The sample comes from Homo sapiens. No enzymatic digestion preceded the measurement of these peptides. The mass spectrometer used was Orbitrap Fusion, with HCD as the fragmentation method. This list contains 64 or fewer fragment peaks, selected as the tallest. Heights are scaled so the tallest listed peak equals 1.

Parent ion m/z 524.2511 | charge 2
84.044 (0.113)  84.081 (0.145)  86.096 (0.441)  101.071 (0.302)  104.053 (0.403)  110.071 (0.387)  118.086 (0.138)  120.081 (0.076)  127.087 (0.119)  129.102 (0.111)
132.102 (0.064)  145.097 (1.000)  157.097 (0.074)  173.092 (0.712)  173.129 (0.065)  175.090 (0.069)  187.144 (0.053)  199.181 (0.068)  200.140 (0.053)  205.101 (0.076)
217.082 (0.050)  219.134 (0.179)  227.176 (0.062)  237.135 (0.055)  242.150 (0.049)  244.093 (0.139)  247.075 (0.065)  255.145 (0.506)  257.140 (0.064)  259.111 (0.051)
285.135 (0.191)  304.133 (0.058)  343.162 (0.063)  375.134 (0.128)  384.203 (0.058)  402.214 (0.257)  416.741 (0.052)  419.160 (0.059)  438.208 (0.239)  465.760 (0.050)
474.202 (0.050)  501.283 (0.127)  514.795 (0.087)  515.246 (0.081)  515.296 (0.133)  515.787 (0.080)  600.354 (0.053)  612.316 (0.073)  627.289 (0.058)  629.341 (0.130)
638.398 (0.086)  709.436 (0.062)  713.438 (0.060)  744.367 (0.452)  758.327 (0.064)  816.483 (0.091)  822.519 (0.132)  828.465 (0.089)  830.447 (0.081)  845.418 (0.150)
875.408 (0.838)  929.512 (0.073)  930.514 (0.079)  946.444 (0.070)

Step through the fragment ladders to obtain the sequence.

In neutral form, the 2+ precursor at m/z 524.2511 has a mass of 1046.488 Da.

y ladder as read from the C-terminus, with water plus a proton (19.018) as the base:
y1 118.086: +99.068 = V
y2 255.145: +137.059 = H
y3 402.214: +147.069 = F
y4 501.283: +99.069 = V
y5 629.341: +128.058 = Q
y6 744.367: +115.026 = D
y7 875.408: +131.041 = M
y8 946.444: +71.036 = A
Interval from the last y ion to the full peptide (MH+): 101.05 = T

With a proton (1.007) as the starting point, the b ladder from the N-terminus reads:
b2 173.092: +172.085 = a gap that fits A + T (order open)
b3 304.133: +131.041 = M
b4 419.160: +115.027 = D

The peptide in the match is TAMDQVFHV, at 1046.486 Da by calculation.

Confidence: high
Identified fragments: y1 (118.086) | y2 (255.145) | y3 (402.214) | y4 (501.283) | y5 (629.341) | y6 (744.367) | y7 (875.408) | y7^2 (438.208) | y8 (946.444) | b2 (173.092) | b3 (304.133) | b4 (419.160) | y2-18 (237.135) | y3-18 (384.203) | y5-17 (612.316) | a2 (145.097) | prec-18^2 (515.246) | int. DQ (244.093) | int. MD (247.075) | int. FH-28 (257.140) | int. FH (285.135) | int. DQV (343.162) | int. MDQ (375.134) | int. MDQV (474.202) | immonium Q-17 (84.044) | immonium Q (101.071) | immonium M (104.053) | immonium H (110.071) | immonium F (120.081)
Probably co-isolated: KVLQMLDTV, charge 2, m/z 523.80; its peaks: y2 (219.134) | b5 (600.354) | b6 (713.438) | b7 (828.465) | b8 (929.512)